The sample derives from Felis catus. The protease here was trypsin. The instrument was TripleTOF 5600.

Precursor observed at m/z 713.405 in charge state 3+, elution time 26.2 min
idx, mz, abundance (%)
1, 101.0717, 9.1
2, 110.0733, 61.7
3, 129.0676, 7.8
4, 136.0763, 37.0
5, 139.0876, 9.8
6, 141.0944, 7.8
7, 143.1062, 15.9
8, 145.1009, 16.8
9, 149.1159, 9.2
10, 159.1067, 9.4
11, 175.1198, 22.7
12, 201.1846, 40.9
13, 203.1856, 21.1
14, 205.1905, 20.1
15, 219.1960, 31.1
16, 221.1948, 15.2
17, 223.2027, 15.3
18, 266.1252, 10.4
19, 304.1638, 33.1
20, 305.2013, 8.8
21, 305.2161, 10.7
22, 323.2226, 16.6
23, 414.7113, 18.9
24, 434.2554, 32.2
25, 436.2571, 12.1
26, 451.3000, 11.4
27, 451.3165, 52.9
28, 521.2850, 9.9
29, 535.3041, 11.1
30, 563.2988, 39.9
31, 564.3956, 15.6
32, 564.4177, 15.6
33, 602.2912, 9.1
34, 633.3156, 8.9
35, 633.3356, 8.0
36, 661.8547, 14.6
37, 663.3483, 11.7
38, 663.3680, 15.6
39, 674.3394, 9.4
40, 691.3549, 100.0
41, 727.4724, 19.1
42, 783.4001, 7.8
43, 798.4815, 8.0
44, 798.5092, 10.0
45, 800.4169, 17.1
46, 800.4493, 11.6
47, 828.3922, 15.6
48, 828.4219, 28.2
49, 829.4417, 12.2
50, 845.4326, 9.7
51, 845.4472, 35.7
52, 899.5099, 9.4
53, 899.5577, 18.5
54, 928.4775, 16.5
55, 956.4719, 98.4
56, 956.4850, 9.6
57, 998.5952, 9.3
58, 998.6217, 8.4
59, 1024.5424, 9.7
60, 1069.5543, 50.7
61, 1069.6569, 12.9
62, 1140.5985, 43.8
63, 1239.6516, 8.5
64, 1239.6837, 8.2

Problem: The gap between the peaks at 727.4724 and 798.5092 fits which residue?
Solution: The gap comes to 71.0368. The residue that fits is alanine (A), residue mass 71.0371.

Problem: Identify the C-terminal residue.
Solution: The residue is lysine (K).

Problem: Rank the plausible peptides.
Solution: [iTRAQ8plex]-EEQHQLAVTAYLK[iTRAQ8plex] (prob. 99%)

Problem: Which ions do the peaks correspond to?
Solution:
m/z 451.3165: y(1)
m/z 564.3956: y(2)
m/z 727.4724: y(3)
m/z 798.5092: y(4)
m/z 899.5577: y(5)
m/z 998.6217: y(6)
m/z 1069.6569: y(7)
m/z 434.2554: b(1)
m/z 563.2988: b(2)
m/z 691.3549: b(3)
m/z 828.4219: b(4)
m/z 414.7113: b(4)++
m/z 956.4719: b(5)
m/z 1069.5543: b(6)
m/z 1140.5985: b(7)
m/z 1239.6516: b(8)
m/z 674.3394: b(3)-NH3
m/z 661.8547: b(9)-H2O++
m/z 535.3041: a(2)
m/z 663.3680: a(3)
m/z 800.4169: a(4)
m/z 928.4775: a(5)
m/z 266.1252: QH internal
m/z 101.0717: imm(Q)
m/z 110.0733: imm(H)
m/z 136.0763: imm(Y)

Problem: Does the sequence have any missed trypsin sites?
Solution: Count: 0.

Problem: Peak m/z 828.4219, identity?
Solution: The peak at m/z 828.4219 is the ion b(4), which here means the first 4 residues (EEQH), charge 1+.

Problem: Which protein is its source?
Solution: Eukaryotic translation initiation factor 3 subunit A (EIF3A, A0ABI7WQT7), residues 547 to 559.

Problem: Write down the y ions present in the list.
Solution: y1, y2, y3, y4, y5, y6 and y7.